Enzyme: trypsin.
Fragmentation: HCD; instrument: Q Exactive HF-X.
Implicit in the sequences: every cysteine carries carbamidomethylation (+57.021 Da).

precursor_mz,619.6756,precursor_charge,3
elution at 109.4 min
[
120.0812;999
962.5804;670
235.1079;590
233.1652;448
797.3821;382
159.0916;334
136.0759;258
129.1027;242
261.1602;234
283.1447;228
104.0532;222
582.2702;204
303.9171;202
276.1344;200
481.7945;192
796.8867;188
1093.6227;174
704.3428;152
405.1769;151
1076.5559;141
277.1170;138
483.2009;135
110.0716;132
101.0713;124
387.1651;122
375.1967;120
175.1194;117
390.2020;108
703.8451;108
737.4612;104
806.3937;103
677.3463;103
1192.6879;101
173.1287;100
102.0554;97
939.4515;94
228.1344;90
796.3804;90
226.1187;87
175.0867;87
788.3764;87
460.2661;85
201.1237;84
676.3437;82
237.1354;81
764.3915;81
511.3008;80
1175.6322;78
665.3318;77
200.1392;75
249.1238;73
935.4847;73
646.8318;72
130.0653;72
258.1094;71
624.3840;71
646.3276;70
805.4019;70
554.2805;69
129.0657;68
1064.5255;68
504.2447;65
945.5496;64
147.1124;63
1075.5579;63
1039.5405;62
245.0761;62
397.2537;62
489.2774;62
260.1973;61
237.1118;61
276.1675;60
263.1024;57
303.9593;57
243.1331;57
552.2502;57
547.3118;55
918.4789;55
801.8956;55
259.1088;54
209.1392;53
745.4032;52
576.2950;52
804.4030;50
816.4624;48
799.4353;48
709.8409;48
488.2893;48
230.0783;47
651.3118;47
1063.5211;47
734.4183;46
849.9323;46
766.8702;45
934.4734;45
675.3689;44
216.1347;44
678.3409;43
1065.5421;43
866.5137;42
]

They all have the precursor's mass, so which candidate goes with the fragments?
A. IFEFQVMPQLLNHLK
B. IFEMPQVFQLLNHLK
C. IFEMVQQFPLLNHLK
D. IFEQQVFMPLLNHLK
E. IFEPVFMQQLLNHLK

A

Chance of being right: 0.99
Interpreted peaks: y1 (147.1124), y2 (260.1973), y3 (397.2537), y4 (511.3008), y5 (624.3840), y6 (737.4612), y8 (962.5804), y8++ (481.7945), y9 (1093.6227), y9++ (547.3118), y10 (1192.6879), y12++ (734.4183), b2 (261.1602), b3 (390.2020), b5 (665.3318), b6 (764.3915), y1-H2O (129.1027), y8-NH3 (945.5496), a2 (233.1652), int(EFQ-H2O) (387.1651), int(EFQ) (405.1769), int(EFQV) (504.2447), int(FEFQ) (552.2502), immonium Q (101.0713), immonium E (102.0554), immonium M (104.0532), immonium H (110.0716), immonium F (120.0812)
Likely interfering peptide: HVMDVVDEELSKLALLDNHSSEFNVTR, charge 5, m/z 620.31; its peaks: y1 (175.1194), b2 (237.1354), y2 (276.1675), b4 (483.2009), y4 (489.2774), b5 (582.2702), y8 (939.4515)